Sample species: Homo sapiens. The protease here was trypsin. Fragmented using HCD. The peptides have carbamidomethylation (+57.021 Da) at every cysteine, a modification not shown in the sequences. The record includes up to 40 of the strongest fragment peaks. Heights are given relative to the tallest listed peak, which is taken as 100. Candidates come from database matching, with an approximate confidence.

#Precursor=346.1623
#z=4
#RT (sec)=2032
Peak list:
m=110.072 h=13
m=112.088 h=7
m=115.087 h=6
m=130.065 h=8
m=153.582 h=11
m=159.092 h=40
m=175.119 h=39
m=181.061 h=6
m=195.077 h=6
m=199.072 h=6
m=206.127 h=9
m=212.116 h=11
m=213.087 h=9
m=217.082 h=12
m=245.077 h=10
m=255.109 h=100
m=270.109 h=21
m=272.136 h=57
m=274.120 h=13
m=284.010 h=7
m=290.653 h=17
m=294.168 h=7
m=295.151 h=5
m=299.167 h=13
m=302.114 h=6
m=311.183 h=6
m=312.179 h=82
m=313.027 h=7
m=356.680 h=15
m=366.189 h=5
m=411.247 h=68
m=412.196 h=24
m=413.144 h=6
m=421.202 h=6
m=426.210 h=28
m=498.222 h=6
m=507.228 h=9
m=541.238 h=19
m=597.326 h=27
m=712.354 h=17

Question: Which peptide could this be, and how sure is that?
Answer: DRPGDEDWVHR - 99%

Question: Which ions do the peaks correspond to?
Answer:
b2-17 255.109
y2 312.179
y3 411.247
b2 272.136
imm. W 159.092
y1 175.119
b4 426.210
y4 597.326
y6-18^2 412.196
internal-PGD 270.109
b5 541.238
y4-17^2 290.653
y5 712.354
y5^2 356.680
imm. H 110.072
y4^2 299.167
internal-DW-28 274.120
internal-DE-28 217.082
internal-DE 245.077
y3^2 206.127
y8^2 507.228
y2-18 294.168
imm. R-17 112.088
internal-DW 302.114
internal-RPG 311.183
y8-18^2 498.222
y6^2 421.202
y2-17 295.151

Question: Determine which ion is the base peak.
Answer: m/z: 255.109 | Ion: b2-17 | Description: the first 2 residues (DR), charge 1+ after loss of ammonia

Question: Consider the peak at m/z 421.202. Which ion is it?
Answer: Ion y6^2 is the peak at m/z 421.202: the last 6 residues (EDWVHR), charge 2+.